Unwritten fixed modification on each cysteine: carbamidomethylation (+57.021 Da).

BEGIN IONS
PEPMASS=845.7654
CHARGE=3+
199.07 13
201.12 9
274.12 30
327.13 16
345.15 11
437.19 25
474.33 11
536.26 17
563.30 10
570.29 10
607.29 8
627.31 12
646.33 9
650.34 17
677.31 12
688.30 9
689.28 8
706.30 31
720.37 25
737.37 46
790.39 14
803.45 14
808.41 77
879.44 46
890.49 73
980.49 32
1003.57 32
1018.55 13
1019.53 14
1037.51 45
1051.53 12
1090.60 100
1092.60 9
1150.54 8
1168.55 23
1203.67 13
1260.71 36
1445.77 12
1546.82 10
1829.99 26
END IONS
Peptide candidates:
- DTQFDVPSVTGQGISISDVDLTLK [90%]
Chemical formula: C110H179N27O41 | Precursor mass error: -0.3 ppm | Intensity explained: 46% | Bonds covered: 11 of 23 | Organism: Danio rerio | Residues the ladder does not order: D1-Q3, F4-V6, P7-V9, G11-Q12, D18-D20, L21-K24
Identified fragments: b2-H2O at 199.07 | int VT at 201.12 | b3-H2O at 327.13 | b3 at 345.15 | y4 at 474.33 | int PSVTGQ at 570.29 | b6-H2O at 688.30 | b6-NH3 at 689.28 | b6 at 706.30 | y7 at 803.45 | y8 at 890.49 | y9 at 1003.57 | y10 at 1090.60 | y11 at 1203.67 | y12 at 1260.71 | y14 at 1445.77 | y15 at 1546.82 | y18 at 1829.99

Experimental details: Source species: Danio rerio. Sample conditions: material: regenerating mandible tissue. Protease used: trypsin. Data were collected on Q Exactive HF. These are deconvoluted peaks, so an ion of higher charge, the precursor included, can appear at its 1+ m/z.